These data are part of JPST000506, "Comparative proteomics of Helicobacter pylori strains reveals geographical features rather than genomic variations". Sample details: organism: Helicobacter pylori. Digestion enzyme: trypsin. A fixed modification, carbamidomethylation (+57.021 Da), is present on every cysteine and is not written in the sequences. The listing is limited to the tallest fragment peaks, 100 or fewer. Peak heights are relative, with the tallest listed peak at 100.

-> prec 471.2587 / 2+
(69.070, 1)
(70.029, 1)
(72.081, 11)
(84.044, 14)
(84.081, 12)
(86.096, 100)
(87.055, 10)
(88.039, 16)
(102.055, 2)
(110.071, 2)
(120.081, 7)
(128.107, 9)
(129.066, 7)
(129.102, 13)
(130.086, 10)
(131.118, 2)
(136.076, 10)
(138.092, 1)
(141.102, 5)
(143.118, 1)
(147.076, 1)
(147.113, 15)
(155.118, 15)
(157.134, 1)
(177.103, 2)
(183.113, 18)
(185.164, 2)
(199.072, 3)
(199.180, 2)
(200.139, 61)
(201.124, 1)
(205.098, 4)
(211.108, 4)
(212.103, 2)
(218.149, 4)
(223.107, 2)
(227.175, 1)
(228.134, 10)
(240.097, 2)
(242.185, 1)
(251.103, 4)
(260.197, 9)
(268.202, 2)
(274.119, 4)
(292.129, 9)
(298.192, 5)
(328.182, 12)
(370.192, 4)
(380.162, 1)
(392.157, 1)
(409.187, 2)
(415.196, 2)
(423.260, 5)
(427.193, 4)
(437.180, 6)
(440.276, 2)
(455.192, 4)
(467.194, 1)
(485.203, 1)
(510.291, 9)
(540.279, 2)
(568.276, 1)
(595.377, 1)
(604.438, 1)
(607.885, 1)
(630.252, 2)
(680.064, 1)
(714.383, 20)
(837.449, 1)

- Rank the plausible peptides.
  NLGFSYIK (very strong, 99%)

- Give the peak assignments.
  {"84.081": "imm K-NH3", "86.096": "imm L/I", "87.055": "a1+", "120.081": "imm F", "129.102": "y1-H2O+", "130.086": "y1-NH3+", "136.076": "imm Y", "147.113": "y1+", "177.103": "internal-GF-CO", "200.139": "a2+", "205.098": "internal-GF", "211.108": "b2-NH3+", "223.107": "internal-SY-CO", "228.134": "b2+", "242.185": "y2-H2O+", "251.103": "internal-SY", "260.197": "y2+", "274.119": "internal-GFS-H2O", "292.129": "internal-GFS", "415.196": "b4-NH3+", "423.260": "y3+", "455.192": "internal-GFSY", "510.291": "y4+", "714.383": "y6+"}

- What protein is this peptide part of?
  Branched-chain-amino-acid aminotransferase (ilvE, O26004, Helicobacter pylori), residues 11 to 18.

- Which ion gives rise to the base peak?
  At m/z 86.096: imm L/I, corresponding to the immonium ion of leucine or isoleucine.